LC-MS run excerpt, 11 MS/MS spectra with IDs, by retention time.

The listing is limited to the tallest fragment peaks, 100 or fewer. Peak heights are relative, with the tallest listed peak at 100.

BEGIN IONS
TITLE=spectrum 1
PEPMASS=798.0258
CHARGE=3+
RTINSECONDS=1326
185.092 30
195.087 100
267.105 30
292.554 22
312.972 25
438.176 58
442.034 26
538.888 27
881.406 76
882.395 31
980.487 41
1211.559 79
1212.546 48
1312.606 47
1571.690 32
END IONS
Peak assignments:
195.09: b2
1211.56: y11
881.41: y7
438.18: b4
1312.61: y12
980.49: y8
185.09: int. PS
Peptide candidates:
- GHQDPSQATGTTGSSVSC[+57.0215]TEEKK, probability 0.90
PTMs: carbamidomethylation on C18
Formula: C94H154N30O41S
Precursor mass error: -2.2 ppm
Bonds covered: 6 of 22
Observed mass: 2391.056 Da
Order not shown by the fragments: G1-H2, Q3-D4, P5-T11, G13-S15, S17-K23

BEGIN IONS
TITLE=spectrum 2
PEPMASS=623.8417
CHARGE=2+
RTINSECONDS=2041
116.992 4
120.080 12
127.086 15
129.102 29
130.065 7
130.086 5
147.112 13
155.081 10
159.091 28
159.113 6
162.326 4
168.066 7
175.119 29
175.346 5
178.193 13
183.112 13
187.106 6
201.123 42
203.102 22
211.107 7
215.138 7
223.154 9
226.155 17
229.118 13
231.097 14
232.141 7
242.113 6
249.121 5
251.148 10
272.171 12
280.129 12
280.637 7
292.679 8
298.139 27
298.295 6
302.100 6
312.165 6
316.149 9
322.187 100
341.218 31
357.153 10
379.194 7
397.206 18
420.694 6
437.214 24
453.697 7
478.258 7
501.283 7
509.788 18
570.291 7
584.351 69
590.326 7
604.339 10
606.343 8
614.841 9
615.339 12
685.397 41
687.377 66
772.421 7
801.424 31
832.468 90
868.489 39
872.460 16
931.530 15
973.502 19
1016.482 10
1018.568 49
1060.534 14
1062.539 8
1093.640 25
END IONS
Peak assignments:
832.47: y7
584.35: y5
1018.57: y9
201.12: a2
685.40: y6
175.12: y1
298.14: b3-H2O
397.21: b4-H2O
509.79: y9++
931.53: y8
229.12: b2
120.08: Imm-F
272.17: y2
615.34: precursor-H2O++ 13C
614.84: precursor-H2O++
316.15: b3
292.68: y5++
211.11: b2-H2O
Peptide candidates:
- EVSVFTPSKPR, probability 0.99
PTMs: none
Formula: C56H91N15O17
Precursor mass error: -2.3 ppm
Bonds covered: 7 of 10
Observed mass: 1245.669 Da
Order not shown by the fragments: E1-V2, P7-K9

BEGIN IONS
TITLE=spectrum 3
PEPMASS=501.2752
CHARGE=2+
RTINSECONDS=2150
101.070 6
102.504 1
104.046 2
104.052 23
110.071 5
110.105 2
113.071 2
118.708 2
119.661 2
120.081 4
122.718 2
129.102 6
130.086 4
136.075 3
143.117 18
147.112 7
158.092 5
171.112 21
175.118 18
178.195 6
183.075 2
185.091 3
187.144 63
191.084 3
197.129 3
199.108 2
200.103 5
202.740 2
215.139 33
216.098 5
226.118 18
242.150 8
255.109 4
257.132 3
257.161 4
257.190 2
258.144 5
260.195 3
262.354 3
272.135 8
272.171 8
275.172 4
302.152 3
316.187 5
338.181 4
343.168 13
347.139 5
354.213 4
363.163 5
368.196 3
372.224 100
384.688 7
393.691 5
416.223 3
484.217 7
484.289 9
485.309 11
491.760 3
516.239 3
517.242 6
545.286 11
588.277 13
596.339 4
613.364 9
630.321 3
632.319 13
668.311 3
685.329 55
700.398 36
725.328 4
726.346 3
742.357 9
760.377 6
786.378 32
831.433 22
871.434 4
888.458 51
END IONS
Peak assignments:
372.22: y3
888.46: y8
700.40: y6
104.05: Imm-M
831.43: y7
171.11: b2
143.12: a2
226.12: int. PQ
485.31: y4
613.36: y5
242.15: int. QI
147.11: y1
129.10: y1-H2O
101.07: Imm-Q
517.24: b5
216.10: int. SQ
258.14: y2-NH3
347.14: int. MSQ
275.17: y2
871.43: y8-NH3
596.34: y5-NH3
354.21: y3-H2O
130.09: y1-NH3
257.16: y2-H2O
416.22: y7++
630.32: b6
302.15: b3
Peptide candidates:
- LGMSQIPQK, probability 0.99
PTMs: none
Formula: C43H76N12O13S
Precursor mass error: -1.7 ppm
Bonds covered: 8 of 8
Observed mass: 1000.536 Da
Order not shown by the fragments: none
Further peaks fit a co-eluting peptide: TLTPSYYR (2+, m/z 500.76): y1 175.12, b2 215.14, b3 316.19, y2 338.18, y4 588.28, y5 685.33, y6 786.38

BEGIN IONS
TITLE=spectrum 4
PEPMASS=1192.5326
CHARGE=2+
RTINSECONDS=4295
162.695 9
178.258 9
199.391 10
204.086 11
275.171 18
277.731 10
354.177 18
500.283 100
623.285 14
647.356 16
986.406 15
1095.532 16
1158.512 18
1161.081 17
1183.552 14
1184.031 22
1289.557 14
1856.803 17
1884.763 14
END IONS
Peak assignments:
500.28: y4
1184.03: precursor-NH3++
354.18: int. PQQ
1158.51: b12
275.17: y2
1856.80: a18
647.36: y5
1095.53: y9
623.29: b7
1289.56: b13
1884.76: b18
1183.55: precursor-H2O++
Peptide candidates:
- TQAGGAHSFETAMMESTFPQQK, probability 0.90
PTMs: none
Formula: C101H154N28O35S2
Precursor mass error: -2.8 ppm
Bonds covered: 6 of 21
Observed mass: 2383.051 Da
Order not shown by the fragments: T1-H7, S8-A12, M14-T17, P19-Q20, Q21-K22

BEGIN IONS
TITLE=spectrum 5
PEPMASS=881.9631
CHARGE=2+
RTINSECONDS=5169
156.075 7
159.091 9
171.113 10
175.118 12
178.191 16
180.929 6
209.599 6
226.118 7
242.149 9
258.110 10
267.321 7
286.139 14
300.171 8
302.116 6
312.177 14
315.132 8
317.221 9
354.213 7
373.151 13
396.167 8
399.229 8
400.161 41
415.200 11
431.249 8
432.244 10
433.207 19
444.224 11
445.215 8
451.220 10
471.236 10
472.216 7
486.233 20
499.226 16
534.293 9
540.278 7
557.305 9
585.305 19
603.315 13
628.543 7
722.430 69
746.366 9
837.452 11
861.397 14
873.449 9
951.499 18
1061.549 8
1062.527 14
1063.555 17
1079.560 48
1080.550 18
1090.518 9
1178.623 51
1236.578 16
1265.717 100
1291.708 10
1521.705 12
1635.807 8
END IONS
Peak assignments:
722.43: y6
1178.62: y10
1079.56: y9
486.23: int. ADWL
585.31: b5
951.50: y8
1062.53: y9-NH3
312.18: y2
286.14: b3
373.15: int. ADW
175.12: y1
837.45: y7
444.22: a4
171.11: b2
1291.71: y11
159.09: Imm-W
873.45: precursor-NH3++
557.31: a5
1061.55: y9-H2O
540.28: y9++
472.22: b4
Peptide candidates:
- VADWLVQNDPSLLHR, probability 0.99
PTMs: none
Formula: C79H123N23O23
Precursor mass error: -2.6 ppm
Bonds covered: 10 of 14
Observed mass: 1761.912 Da
Order not shown by the fragments: V1-A2, P10-L13

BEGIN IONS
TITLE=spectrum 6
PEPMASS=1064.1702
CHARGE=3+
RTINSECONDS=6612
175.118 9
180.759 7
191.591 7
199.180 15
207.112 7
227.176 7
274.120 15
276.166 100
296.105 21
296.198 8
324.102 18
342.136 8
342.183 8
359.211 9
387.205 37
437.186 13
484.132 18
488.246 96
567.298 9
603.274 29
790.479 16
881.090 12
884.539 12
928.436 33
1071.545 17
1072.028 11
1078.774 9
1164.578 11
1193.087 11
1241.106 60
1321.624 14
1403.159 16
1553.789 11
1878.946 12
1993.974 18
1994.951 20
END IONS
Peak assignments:
276.17: y2
488.25: y4
1241.11: y24++
387.21: b3
928.44: y8
603.27: y5
296.11: int. C[+57.0215]Y-CO
324.10: int. C[+57.0215]Y
484.13: int. C[+57.0215]YC[+57.0215]
199.18: a2
274.12: int. LC[+57.0215]
437.19: int. LC[+57.0215]Y
175.12: y1
359.21: a3
227.18: b2
Peptide candidates:
- LLC[+57.0215]YC[+57.0215]PGGQAGGAQQGFLLRDPLDDPDTR, probability 0.90
PTMs: carbamidomethylation on C3 and carbamidomethylation on C5
Formula: C136H212N40O45S2
Precursor mass error: -2.6 ppm
Bonds covered: 8 of 28
Observed mass: 3189.489 Da
Order not shown by the fragments: Y4-C5, P6-D21, P22-D24, P26-D27

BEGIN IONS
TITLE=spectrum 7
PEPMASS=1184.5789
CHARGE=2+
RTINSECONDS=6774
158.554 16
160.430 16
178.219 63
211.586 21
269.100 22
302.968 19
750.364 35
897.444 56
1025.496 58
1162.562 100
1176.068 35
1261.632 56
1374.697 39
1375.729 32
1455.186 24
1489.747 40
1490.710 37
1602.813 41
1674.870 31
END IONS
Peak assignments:
1162.56: y10
1025.50: y9
897.44: y8
1261.63: y11
1602.81: y14
1489.75: y13
1374.70: y12
1176.07: precursor-NH3++
750.36: y7
Peptide candidates:
- NTYSQTALDIVHQFTTSQASR, probability 0.90
PTMs: none
Formula: C101H158N30O36
Precursor mass error: -1.0 ppm
Bonds covered: 8 of 20
Observed mass: 2367.143 Da
Order not shown by the fragments: N1-A7, T15-R21

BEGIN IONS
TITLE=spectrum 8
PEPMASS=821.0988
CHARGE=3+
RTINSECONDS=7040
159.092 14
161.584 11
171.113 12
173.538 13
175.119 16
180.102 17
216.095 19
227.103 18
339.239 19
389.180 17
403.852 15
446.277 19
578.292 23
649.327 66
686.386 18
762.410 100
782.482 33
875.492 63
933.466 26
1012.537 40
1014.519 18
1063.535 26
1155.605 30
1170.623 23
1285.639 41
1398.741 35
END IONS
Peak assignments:
762.41: y7
649.33: y6
875.49: y8
1285.64: y12
1012.54: y9
1398.74: y13
1170.62: y11
578.29: y5
446.28: b4
175.12: y1
171.11: int. AV
Peptide candidates:
- KFAVSQMSALLDSAHLLASSTQR, probability 0.90
PTMs: none
Formula: C106H177N31O34S
Precursor mass error: -2.0 ppm
Bonds covered: 10 of 22
Observed mass: 2460.275 Da
Order not shown by the fragments: K1-V4, S5-L10, S13-A14, S19-Q22

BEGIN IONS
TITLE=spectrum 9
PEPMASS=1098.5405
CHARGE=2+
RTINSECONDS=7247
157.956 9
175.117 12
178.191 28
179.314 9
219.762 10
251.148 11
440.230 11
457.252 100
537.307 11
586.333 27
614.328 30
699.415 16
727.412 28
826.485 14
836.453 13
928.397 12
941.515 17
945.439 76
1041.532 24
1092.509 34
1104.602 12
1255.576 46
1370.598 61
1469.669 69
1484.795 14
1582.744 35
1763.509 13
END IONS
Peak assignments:
457.25: y4
945.44: y8
1469.67: y12
1370.60: y11
1255.58: y10
1582.74: y13
1092.51: y9
614.33: b5
727.41: b6
586.33: a5
941.52: b8
699.42: a6
826.49: b7
175.12: y1
440.23: y4-NH3
251.15: int. HL
Peptide candidates:
- ILYSHLVDYFPEFDGPQR, probability 0.90
PTMs: none
Formula: C104H146N24O29
Precursor mass error: -1.1 ppm
Bonds covered: 8 of 17
Observed mass: 2195.066 Da
Order not shown by the fragments: I1-H5, P11-D14, G15-Q17

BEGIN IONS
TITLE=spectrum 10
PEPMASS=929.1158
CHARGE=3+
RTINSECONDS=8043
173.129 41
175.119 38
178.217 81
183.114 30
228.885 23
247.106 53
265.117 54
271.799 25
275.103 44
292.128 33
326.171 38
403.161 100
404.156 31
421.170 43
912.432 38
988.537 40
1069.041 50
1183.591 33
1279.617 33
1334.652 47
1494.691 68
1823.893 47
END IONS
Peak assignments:
403.16: b3-H2O
1494.69: y12
265.12: a2
1069.04: y18++
1334.65: y11
1823.89: y15
275.10: b2-H2O
421.17: b3
988.54: y8
912.43: y15++
175.12: y1
292.13: int. YQ
Peptide candidates:
- EYQVETIVDTLC[+57.0215]TNMLSDKEQLR, probability 0.90
PTMs: carbamidomethylation on C12
Formula: C117H193N31O43S2
Precursor mass error: -1.9 ppm
Bonds covered: 7 of 22
Observed mass: 2784.326 Da
Order not shown by the fragments: E1-Q3, V4-E5, T6-V8, D9-L11, T13-M15, L16-L22

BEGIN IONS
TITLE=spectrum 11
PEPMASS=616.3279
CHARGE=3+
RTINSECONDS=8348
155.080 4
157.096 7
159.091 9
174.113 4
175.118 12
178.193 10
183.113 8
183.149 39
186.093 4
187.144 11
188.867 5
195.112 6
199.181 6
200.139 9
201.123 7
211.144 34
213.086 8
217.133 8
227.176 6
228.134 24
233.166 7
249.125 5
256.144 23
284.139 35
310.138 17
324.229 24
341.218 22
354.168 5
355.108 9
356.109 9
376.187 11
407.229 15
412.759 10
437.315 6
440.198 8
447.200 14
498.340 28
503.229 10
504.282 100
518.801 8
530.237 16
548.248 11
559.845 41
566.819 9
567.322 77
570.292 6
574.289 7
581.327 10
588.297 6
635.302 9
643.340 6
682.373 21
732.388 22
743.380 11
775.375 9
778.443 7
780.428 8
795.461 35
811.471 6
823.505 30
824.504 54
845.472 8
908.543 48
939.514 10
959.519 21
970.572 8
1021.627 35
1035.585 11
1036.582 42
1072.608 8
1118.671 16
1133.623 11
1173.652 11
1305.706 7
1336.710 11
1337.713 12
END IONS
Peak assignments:
504.28: y4
228.13: b3
732.39: y6
959.52: y8
407.23: y3
1337.71: y11 13C
1173.65: y10
1336.71: y11
200.14: a3
159.09: Imm-W
775.38: b7
845.47: y7
1072.61: y9
Peptide candidates:
- GAVPWYTINLDLPPYK, probability 0.99
PTMs: none
Formula: C90H131N19O23
Precursor mass error: -2.5 ppm
Bonds covered: 9 of 15
Observed mass: 1845.962 Da
Order not shown by the fragments: G1-V3, P4-W5, D11-L12, P14-K16

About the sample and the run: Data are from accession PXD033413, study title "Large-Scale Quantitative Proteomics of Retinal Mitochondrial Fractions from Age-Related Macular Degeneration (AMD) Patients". The sample material stems from Homo sapiens. Sample conditions: material: retinal pigment epithelium, organelle-enriched fraction; clinical group: early AMD (Minnesota Grading System stage 2). The enzyme used for digestion was trypsin. Spectra from Orbitrap Fusion Lumos.